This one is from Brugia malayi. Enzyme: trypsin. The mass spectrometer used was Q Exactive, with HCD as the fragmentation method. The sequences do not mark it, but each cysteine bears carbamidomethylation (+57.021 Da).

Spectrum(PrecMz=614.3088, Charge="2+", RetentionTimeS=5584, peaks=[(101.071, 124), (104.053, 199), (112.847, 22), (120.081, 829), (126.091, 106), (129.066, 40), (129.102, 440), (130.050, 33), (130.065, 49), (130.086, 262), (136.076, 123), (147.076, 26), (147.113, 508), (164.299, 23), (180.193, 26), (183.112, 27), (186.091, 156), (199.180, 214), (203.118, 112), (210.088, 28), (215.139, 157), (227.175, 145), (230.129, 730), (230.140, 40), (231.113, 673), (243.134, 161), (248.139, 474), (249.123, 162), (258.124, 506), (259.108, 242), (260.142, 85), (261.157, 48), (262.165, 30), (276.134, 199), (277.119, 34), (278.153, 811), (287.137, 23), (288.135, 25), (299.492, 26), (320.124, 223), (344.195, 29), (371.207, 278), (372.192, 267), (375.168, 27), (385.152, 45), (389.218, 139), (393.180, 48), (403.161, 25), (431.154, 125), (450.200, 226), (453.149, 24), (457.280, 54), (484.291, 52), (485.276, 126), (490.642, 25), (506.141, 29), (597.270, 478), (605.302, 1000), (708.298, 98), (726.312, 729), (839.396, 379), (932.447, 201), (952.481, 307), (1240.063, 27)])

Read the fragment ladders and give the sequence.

For precursor m/z 614.3088 and charge 2+: neutral mass 1226.603 Da.

Starting from water plus a proton (19.018), the y series reads from the C-terminus:
y1 147.113: +128.095 = K
y2 278.153: +131.040 = M
y3 393.180: +115.027 = D
y4 450.200: +57.020 = G
y5 597.270: +147.070 = F
y6 726.312: +129.042 = E
y7 839.396: +113.084 = L/I
y8 952.481: +113.085 = L/I
Remaining mass between the last y ion and MH+: 275.13 = a gap consistent with F + Q, or K + M(+15.99)

b ladder, starting at 1.007 for a proton, read from the N-terminus:
b2 276.134: +275.127 = a gap consistent with F + Q, or K + M(+15.99)
b3 389.218: +113.084 = L/I

Result: (275.127 Da)LLEFGDMK, incomplete where a mass is shown. Read L as L or I.

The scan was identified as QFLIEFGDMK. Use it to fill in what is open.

- QF: calculated 275.127, observed 275.127
The whole peptide comes to 1226.601 Da, against 1226.603 measured.

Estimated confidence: 0.99
Assigned peaks:
ion	m/z
a1	101.071
immonium M	104.053
immonium F	120.081
y1-H2O	129.102
y1-NH3	130.086
y1	147.113
int. LI-CO	199.180
int. IE-CO	215.139
int. LI	227.175
int. IE	243.134
a2	248.139
int. EF-CO	249.123
b2-H2O	258.124
b2-NH3	259.108
y2-H2O	260.142
b2	276.134
int. EF	277.119
y2	278.153
int. FGD	320.124
b3-H2O	371.207
b3-NH3	372.192
y3-H2O	375.168
b3	389.218
y3	393.180
y4	450.200
b4-H2O	484.291
b4-NH3	485.276
y5	597.270
p-H2O++	605.302
y6-H2O	708.298
y6	726.312
y7	839.396
b8-H2O	932.447
y8	952.481